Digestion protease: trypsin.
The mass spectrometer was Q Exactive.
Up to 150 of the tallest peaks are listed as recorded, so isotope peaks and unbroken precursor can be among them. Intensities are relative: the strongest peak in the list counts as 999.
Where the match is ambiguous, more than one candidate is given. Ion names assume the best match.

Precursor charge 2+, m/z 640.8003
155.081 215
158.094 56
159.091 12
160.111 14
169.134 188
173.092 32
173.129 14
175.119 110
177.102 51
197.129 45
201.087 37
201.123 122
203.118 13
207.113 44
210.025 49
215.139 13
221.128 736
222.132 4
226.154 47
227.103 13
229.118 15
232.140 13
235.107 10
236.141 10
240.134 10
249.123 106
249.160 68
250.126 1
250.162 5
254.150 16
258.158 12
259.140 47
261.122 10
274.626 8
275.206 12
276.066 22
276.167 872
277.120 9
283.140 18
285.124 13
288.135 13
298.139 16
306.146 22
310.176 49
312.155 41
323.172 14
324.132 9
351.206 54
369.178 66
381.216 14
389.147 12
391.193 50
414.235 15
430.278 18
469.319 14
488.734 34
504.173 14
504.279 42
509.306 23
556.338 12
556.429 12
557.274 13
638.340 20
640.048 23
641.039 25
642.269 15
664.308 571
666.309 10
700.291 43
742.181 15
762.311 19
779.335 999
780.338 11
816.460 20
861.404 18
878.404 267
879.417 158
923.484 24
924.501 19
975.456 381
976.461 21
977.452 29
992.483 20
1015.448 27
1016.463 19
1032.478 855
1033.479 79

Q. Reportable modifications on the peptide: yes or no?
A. Yep: carbamidomethylation on C7.

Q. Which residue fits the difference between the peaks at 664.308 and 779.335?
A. The match is aspartate (D): gap 115.027, residue mass 115.027.

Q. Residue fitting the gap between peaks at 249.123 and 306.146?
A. Gap 57.023: glycine (G), residue mass 57.021.

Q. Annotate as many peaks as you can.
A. y1 175.119 | y2 276.167 | y3 391.193 | y4 504.279 | y5 664.308 | y6 779.335 | y7 878.404 | y8 975.456 | y9 1032.478 | b2 249.123 | b3 306.146 | y1-NH3 158.094 | y2-H2O 258.158 | y2-NH3 259.140 | y6-NH3 762.311 | y9-NH3 1015.448 | b3-H2O 288.135 | a2 221.128 | internal GP 155.081 | internal PV-CO 169.134 | internal PV 197.129 | internal LD-CO 201.123 | internal LD 229.118 | internal GPV 254.150 | internal DC(cam) 276.066 | internal PVD 312.155 | internal GPVD 369.178 | internal DC(cam)L 389.147 | internal DC(cam)LD 504.173 | a2 iso1 222.132 | b2 iso1 250.126 | y6 iso1 780.338 | y8 iso1 976.461 | y9 iso1 1033.479

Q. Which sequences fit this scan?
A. {"TFGPVDC(cam)LDTR": 0.99}

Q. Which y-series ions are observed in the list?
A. y1, y2, y3, y4, y5, y6, y7, y8 and y9.

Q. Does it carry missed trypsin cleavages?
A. It has none.

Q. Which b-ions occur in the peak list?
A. b2 and b3.